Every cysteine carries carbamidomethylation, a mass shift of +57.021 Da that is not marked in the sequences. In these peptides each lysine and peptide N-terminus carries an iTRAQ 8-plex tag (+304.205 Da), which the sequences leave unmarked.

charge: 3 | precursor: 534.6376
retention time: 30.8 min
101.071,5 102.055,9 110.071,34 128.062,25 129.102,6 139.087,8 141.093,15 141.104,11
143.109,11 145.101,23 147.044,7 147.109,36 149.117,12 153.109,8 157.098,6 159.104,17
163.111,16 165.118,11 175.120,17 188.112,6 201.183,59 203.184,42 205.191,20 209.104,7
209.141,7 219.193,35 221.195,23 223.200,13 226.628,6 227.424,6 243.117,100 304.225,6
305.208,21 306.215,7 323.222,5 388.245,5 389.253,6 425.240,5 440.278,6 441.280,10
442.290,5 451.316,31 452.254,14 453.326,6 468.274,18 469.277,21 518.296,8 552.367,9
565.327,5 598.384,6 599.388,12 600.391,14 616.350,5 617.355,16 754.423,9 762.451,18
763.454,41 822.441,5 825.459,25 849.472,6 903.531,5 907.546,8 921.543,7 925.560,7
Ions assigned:
| m/z | ion |
|---|---|
| 101.071 | Q immonium |
| 102.055 | E immonium |
| 451.316 | y1 |
| 452.254 | b1 |
| 552.367 | y2 |
| 565.327 | b2 |
| 762.451 | y4-H2O |
| 763.454 | y4-NH3 |
| 822.441 | b4 |
Ranking:
1. M[+15.9949]LQEEVTK (0.90)
Modified residues: oxidation on M1
Elemental formula: C55[13C]14H120N16[15N]2O22S
Precursor error: -2.9 ppm
Explained intensity: 14%
Cleavages seen: 5 of 7
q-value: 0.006
Observed mass: 1600.891 Da

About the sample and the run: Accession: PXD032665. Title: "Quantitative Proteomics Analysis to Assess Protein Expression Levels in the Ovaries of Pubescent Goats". Sample origin: Capra hircus. Sample conditions: strain: Anhui white goat; material: ovary; itraq mix: prepubertal and pubertal ovaries. The proteins had been digested by trypsin. The instrument was Q Exactive HF.